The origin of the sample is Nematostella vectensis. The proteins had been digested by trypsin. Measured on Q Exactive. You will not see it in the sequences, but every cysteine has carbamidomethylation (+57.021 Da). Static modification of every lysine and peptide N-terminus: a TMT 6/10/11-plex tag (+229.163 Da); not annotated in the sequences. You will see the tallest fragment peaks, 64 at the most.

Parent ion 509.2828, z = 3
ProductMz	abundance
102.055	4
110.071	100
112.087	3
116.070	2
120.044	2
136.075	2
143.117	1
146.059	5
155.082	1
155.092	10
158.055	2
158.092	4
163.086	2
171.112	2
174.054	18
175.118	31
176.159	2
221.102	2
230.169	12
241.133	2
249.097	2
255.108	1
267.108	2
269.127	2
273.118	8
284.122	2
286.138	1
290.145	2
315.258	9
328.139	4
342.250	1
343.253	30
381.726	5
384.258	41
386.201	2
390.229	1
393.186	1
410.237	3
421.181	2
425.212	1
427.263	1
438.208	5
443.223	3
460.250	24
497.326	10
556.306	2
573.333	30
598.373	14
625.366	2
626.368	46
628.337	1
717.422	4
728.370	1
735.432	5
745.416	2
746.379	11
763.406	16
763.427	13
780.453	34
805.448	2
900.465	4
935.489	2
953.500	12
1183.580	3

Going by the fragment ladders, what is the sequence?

Precursor (3+) at m/z 509.2828: neutral mass 1524.827 Da.

Stepping through the y ions from the C-terminus, beginning from water plus a proton (19.018):
y1 175.118: +156.100 = R
y2 290.145: +115.027 = D
y4 460.250: +170.105 = a gap that could be A + V, or G + L/I
y5 573.333: +113.083 = L/I
y6 763.406: +190.073 = W(+3.99)
y7 900.465: +137.059 = H
y 1183.580: +283.115 = a gap that could be P + W
Final y -> MH+: 342.25 = L/I with the terminal +229.16

From the N-terminus, the b series, with one proton (1.007) as its origin:
b1 343.253: +342.246 = L/I with the terminal +229.16
b3 497.326: +154.073 = a gap that could be G + P
b4 626.368: +129.042 = E
b5 763.427: +137.059 = H
b6 953.500: +190.073 = W(+3.99)

Together the steps give L{154.073}EHW(kyn)L{170.105}DR, with each open stretch written as its mass. L is written for L/I.

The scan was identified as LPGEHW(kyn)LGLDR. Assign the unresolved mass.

PG weighs 154.074, for the gap of 154.073.
GL weighs 170.106, for the gap of 170.105.
Total: 1524.825 Da calculated, 1524.827 Da from the precursor.

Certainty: 90%
Labelled peaks: {"102.055": "Imm-E", "110.071": "Imm-H", "112.087": "Imm-R-NH3", "143.117": "int. LG-CO", "155.082": "int. PG", "158.092": "y1-NH3", "171.112": "int. LG", "175.118": "y1", "230.169": "tag ion", "249.097": "int. EH-H2O", "267.108": "int. EH", "273.118": "y2-NH3", "284.122": "int. PGE", "286.138": "int. GLD", "290.145": "y2", "315.258": "a1", "328.139": "int. HW(kyn)", "343.253": "b1", "386.201": "y3-NH3", "421.181": "int. PGEH", "443.223": "y4-NH3", "460.250": "y4", "497.326": "b3", "556.306": "y5-NH3", "573.333": "y5", "598.373": "a4", "626.368": "b4", "735.432": "a5", "745.416": "b5-H2O", "746.379": "y6-NH3", "763.406": "y6", "763.427": "b5", "900.465": "y7", "935.489": "b6-H2O", "953.500": "b6", "1183.580": "y10"}